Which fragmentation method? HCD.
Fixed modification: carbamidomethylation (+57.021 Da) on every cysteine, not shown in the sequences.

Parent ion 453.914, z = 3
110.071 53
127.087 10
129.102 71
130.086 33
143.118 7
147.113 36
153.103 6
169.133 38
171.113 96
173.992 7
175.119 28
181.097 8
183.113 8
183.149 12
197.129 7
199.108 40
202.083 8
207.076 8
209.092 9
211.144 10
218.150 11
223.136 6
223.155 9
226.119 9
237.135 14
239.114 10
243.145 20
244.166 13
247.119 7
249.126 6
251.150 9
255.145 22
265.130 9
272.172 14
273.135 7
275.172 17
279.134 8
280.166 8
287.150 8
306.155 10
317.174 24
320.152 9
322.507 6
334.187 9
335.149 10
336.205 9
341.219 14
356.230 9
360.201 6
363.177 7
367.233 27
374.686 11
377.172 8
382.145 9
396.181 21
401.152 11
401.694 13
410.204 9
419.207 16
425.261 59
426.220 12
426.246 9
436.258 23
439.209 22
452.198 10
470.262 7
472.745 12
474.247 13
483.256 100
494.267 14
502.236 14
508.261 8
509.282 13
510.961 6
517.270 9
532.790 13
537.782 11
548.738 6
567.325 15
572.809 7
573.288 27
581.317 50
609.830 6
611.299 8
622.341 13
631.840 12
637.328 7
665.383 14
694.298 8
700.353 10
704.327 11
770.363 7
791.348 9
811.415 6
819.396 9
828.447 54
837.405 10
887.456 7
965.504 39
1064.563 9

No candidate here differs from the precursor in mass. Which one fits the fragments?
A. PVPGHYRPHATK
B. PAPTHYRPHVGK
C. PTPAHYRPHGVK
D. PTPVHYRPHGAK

The answer is D.

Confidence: 99%
Peak assignments: y8++ = 483.256 | a2 = 171.113 | y1-H2O = 129.102 | y7 = 828.447 | imm H = 110.071 | y10++ = 581.317 | b2 = 199.108 | y8 = 965.504 | y1 = 147.113 | y1-NH3 = 130.086 | y5++ = 255.145 | y3 = 275.172 | y6 = 665.383 | y9++ = 532.790 | y5 = 509.282 | y11++ = 631.840 | y2 = 218.150 | internal-PVH = 334.187 | b2-H2O = 181.097 | internal-PHGA = 363.177 | y10-NH3++ = 572.809 | y7-NH3 = 811.415